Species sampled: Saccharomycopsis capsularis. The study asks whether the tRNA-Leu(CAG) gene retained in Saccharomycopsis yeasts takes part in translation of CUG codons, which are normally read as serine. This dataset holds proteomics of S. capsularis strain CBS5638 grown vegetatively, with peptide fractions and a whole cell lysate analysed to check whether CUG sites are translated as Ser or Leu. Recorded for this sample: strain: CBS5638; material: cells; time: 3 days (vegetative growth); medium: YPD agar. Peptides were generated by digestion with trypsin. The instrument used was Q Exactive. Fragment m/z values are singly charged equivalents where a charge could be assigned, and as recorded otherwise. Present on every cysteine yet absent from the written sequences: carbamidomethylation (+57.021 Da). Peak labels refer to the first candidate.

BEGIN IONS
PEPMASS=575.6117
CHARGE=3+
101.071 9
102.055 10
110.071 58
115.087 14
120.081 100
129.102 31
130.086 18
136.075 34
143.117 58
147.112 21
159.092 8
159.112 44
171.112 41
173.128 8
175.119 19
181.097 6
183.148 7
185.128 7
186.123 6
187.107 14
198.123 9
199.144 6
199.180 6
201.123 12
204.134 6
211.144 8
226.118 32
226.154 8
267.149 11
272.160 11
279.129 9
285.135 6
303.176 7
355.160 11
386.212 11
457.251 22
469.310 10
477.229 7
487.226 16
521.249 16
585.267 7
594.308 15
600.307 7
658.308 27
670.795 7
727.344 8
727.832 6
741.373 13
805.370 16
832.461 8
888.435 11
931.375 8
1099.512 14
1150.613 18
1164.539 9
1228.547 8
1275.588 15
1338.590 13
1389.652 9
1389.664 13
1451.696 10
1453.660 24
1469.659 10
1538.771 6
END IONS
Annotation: 175.119 -> y1 +R, 303.176 -> y3 +AG, 521.249 -> y5 +AM(ox), 658.308 -> y6 +H, 805.370 -> y7 +F, 1099.512 -> y9 +FF, 1228.547 -> y10 +E, 1453.660 -> y12 +PQ, 727.344 -> y12(2+), 171.112 -> b2 +GL, 272.160 -> b3 +T, 386.212 -> y4-CH4SO, 457.251 -> y5-CH4SO, 594.308 -> y6-CH4SO, 741.373 -> y7-CH4SO, 1338.590 -> y11-H2O, 1389.664 -> y12-CH4SO, 143.117 -> a2, 198.123 -> internal-PQ-CO, 226.118 -> internal-PQ, 285.135 -> internal-FH, 355.160 -> internal-PQE, 101.071 -> imm(Q), 102.055 -> imm(E), 110.071 -> imm(H), 120.081 -> imm(F)
Proposed peptide: GLTPQEFFFHAM(ox)AGR
Reliability: 0.99
PTMs: oxidation on M12 | Elemental formula: C79H113N21O21S | Calculated monoisotopic mass: 1723.8141 Da | Backbone bonds with an ion: 9 of 14